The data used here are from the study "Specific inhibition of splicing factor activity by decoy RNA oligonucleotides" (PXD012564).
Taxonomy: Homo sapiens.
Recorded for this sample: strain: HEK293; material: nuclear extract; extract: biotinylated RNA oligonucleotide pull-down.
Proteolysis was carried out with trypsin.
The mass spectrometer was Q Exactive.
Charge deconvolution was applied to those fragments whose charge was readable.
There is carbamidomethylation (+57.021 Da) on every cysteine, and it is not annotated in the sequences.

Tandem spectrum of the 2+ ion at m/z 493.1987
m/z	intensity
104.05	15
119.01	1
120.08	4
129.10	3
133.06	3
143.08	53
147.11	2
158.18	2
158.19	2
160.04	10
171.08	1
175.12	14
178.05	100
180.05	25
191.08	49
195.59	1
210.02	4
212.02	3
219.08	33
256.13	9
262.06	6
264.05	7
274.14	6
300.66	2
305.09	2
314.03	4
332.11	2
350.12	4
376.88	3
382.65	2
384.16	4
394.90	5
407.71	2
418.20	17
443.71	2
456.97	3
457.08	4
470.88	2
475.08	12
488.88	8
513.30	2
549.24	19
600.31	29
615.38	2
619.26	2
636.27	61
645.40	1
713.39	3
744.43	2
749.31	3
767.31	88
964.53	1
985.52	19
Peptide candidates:
  SMMSMGADR [99%]
Modified residues: none
Bond coverage: 5 of 8
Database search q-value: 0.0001
Source protein: Protein SON (SON, P18583)
Residues: 1082-1090
Fragment matches: 175.12 -> y(1) | 418.20 -> y(4) | 549.24 -> y(5) | 636.27 -> y(6) | 767.31 -> y(7) | 384.16 -> y(7) 2+ | 219.08 -> b(2) | 350.12 -> b(3) | 749.31 -> y(7)-H2O | 332.11 -> b(3)-H2O | 191.08 -> a(2) | 104.05 -> immonium M